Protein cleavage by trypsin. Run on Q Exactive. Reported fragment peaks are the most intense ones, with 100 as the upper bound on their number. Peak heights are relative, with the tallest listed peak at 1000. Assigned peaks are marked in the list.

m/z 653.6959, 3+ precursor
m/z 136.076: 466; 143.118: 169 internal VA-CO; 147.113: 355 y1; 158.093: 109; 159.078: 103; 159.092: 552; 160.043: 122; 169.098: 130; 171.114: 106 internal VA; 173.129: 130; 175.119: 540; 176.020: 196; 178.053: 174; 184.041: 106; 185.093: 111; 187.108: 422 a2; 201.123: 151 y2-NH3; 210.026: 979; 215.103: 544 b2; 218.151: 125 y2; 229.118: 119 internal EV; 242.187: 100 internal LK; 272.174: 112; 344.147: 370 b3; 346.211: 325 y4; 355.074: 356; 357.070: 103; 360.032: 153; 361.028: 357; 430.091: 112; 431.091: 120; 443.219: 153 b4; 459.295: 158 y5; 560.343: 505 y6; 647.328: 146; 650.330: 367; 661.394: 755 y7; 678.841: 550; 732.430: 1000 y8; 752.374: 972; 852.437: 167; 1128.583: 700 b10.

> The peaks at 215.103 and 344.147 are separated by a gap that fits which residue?
Observed 129.044, residue mass 129.043, matched to glutamate (E).

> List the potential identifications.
{"VDEVLKDLTDVATTLGAAK": "99%"}

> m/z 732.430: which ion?
Peak at m/z 732.430, assigned y8: the last 8 residues (ATTLGAAK), charge 1+.